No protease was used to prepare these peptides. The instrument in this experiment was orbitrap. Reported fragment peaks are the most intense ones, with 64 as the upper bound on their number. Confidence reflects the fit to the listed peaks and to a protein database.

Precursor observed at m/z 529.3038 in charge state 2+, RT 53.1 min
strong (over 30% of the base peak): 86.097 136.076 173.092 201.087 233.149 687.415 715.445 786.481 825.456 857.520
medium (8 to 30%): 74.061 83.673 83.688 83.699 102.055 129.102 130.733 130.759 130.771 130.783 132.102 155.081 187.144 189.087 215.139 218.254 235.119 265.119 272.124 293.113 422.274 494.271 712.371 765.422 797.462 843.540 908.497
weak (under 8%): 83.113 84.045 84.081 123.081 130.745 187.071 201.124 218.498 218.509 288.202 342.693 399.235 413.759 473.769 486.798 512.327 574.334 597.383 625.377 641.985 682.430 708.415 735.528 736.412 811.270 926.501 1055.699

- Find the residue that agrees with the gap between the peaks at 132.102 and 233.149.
  The peaks are 101.047 apart, matching threonine (T) with residue mass 101.048.

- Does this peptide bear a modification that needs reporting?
  No, none.

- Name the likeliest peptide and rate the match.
  1. AEAVNRAITI (prob. 99%)

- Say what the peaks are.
  857.520 (y8+); 825.456 (b8+); 233.149 (y2+); 201.087 (b2+); 86.097 (Imm-L/I); 173.092 (a2+); 687.415 (y6+); 786.481 (y7+); 712.371 (b7+); 132.102 (y1+); 272.124 (b3+); 797.462 (a8+); 74.061 (Imm-T); 102.055 (Imm-E); 215.139 (y2-H2O+); 908.497 (b9-H2O+); 84.045 (Imm-E-H2O); 926.501 (b9+)

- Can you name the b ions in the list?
  b2, b3, b7, b8 and b9.